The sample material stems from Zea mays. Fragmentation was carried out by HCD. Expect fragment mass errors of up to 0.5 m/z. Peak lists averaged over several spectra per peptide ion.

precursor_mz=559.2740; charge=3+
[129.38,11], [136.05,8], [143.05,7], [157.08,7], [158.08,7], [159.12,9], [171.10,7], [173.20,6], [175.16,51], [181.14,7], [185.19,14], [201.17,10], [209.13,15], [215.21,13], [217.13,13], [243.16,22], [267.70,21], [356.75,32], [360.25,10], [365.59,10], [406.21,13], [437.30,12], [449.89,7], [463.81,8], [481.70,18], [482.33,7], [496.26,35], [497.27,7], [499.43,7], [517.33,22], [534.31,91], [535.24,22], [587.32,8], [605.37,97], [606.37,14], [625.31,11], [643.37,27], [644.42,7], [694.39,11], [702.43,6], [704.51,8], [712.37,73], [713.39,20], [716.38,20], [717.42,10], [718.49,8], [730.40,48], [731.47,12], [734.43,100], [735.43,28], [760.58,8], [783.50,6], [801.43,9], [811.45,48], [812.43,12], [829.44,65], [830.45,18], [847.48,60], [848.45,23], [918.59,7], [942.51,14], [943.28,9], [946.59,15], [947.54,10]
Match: HATGEFSVIEAPFDR
Probability correct: 99%
Also possible: none close
Modified residues: none | Formula: C75H110N20O24 | Share of listed intensity explained: 81%
Assigned peaks:
[129.38,11] unknown, [136.05,8] unknown, [143.05,7] unknown, [157.08,7] y1-18, [158.08,7] y1-17, [159.12,9] unknown, [171.10,7] unknown, [173.20,6] unknown, [175.16,51] y1, [181.14,7] a2, [185.19,14] unknown, [201.17,10] unknown, [209.13,15] b2, [215.21,13] unknown, [217.13,13] unknown, [243.16,22] unknown, [267.70,21] y4^2+, [356.75,32] b7-18^2+, [360.25,10] unknown, [365.59,10] b7^2+, [406.21,13] b8-18^2+, [437.30,12] y3, [449.89,7] unknown, [463.81,8] unknown, [481.70,18] unknown, [482.33,7] unknown, [496.26,35] b5, [497.27,7] b5 isotope, [499.43,7] unknown, [517.33,22] y9^2+ or y4-17, [534.31,91] y4, [535.24,22] y4 isotope, [587.32,8] y5-18, [605.37,97] y5, [606.37,14] y5 isotope, [625.31,11] b6-18, [643.37,27] b6, [644.42,7] b6 isotope, [694.39,11] unknown, [702.43,6] unknown, [704.51,8] unknown, [712.37,73] b7-18, [713.39,20] b7-18 isotope, [716.38,20] y6-18, [717.42,10] y6-18 isotope, [718.49,8] unknown, [730.40,48] b7, [731.47,12] b7 isotope, [734.43,100] y6, [735.43,28] y6 isotope, [760.58,8] unknown, [783.50,6] unknown, [801.43,9] unknown, [811.45,48] b8-18, [812.43,12] b8-18 isotope, [829.44,65] b8, [830.45,18] b8 isotope, [847.48,60] y7, [848.45,23] y7 isotope, [918.59,7] unknown, [942.51,14] b9, [943.28,9] unknown, [946.59,15] y8, [947.54,10] y8 isotope